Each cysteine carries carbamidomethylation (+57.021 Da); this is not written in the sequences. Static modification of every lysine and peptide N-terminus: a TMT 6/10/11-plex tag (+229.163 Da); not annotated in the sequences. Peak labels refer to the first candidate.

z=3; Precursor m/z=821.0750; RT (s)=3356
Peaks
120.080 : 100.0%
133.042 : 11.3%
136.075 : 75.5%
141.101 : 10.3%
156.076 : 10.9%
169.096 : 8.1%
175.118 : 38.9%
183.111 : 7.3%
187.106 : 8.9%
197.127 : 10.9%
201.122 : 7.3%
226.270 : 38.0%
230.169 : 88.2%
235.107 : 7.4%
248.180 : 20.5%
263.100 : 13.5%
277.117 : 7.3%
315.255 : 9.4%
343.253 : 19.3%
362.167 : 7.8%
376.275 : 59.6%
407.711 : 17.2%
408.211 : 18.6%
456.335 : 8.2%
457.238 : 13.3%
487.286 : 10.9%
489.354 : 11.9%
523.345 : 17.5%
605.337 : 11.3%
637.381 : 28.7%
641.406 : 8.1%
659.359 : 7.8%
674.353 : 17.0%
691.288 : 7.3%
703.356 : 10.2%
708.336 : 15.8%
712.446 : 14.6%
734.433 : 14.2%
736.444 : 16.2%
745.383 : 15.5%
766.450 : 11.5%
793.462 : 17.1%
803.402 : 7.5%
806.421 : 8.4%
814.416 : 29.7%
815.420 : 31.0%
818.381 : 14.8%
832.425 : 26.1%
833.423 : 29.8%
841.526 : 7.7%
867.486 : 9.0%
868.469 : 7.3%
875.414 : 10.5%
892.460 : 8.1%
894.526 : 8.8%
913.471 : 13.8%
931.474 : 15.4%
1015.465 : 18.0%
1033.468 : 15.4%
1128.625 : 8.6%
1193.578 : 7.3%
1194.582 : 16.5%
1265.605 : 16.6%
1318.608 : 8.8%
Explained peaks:
376.275,y1 +K
523.345,y2 +F
637.381,y3 +N
736.444,y4 +V
867.486,y5 +M
487.286,b2 +WA
703.356,b4 +SE
818.381,b5 +N[Deamidated]
875.414,b6 +G
1033.468,b8 +AS
1318.608,b11 +VEG
1015.465,b8-18
120.080,Imm-F
230.169,cleaved tag
Top hit: WASEN[Deamidated]GASVEGFEMVNFK
Reliability: near certain, 99%
Lower-ranked matches: none found
Modified residues: deamidation on N5; Chemical formula: C105[13C]8H167N23[15N]2O34S; Theoretical neutral mass: 2460.2037 Da; Error: -0.2 ppm; Explained intensity: 35%; Cleavages seen: 11 of 17; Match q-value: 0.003; Protein match: Actin-histidine N-methyltransferase (SETD3, Q86TU7); Observed mass: 2460.203 Da; Order taken from the database: W1-A2, S3-E4, A7-S8, V9-G11, F12-E13

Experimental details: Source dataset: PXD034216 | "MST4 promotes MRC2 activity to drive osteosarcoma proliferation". Organism: Homo sapiens. Recorded for this sample: strain: SaOS-2; material: osteosarcoma cells; tmt mix: MST4 overexpression and empty vector control, three replicates each. The protease here was trypsin. Spectra were acquired by HCD fragmentation; the instrument was Orbitrap Fusion.